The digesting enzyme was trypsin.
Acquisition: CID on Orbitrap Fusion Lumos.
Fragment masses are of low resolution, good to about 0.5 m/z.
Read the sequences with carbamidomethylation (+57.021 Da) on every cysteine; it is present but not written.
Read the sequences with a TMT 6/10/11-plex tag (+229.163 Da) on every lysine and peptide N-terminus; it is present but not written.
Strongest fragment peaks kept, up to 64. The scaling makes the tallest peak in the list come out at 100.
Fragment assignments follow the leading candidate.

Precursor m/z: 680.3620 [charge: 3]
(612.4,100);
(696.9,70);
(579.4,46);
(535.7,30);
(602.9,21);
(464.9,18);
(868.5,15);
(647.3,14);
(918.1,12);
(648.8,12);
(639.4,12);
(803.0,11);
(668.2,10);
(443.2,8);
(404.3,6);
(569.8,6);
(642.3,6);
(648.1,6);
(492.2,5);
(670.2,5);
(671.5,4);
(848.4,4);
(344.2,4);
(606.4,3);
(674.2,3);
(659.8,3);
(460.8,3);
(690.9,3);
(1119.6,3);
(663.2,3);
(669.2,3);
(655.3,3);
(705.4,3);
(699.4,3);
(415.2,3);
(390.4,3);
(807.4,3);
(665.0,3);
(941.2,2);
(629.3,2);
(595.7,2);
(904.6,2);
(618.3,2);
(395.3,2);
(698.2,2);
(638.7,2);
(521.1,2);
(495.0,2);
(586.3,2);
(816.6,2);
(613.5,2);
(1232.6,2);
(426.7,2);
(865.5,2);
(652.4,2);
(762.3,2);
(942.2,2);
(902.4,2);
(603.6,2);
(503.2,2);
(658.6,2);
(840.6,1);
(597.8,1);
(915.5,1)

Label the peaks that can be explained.
m/z 647.3: y5
m/z 762.3: y6
m/z 1119.6: y7
m/z 1232.6: y8
m/z 848.4: y12^2
m/z 344.2: b1
m/z 670.2: b4
m/z 807.4: b5
m/z 404.3: b5^2
m/z 460.8: b6^2
m/z 639.4: b7^2
m/z 696.9: b8^2
m/z 464.9: b8^3
m/z 803.0: b10^2
m/z 535.7: b10^3
m/z 868.5: b11^2
m/z 579.4: b11^3
m/z 918.1: b12^2
m/z 612.4: b12^3
m/z 629.3: y5-H2O
m/z 648.1: y5 isotope

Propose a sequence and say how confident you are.
NPQTHLKDPDMVW
Confidence: 99%

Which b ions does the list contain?
b1, b4, b5, b6, b7, b8, b10, b11 and b12.

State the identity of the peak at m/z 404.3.
The ion b5^2 gives the peak at m/z 404.3; it corresponds to the first 5 residues (NPQTH), charge 2+.

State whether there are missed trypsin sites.
Total missed: 1 (after K7).

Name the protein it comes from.
Catalase (Cat, P04762), residues 171 to 183 (not unique: other genes encoding it, 1).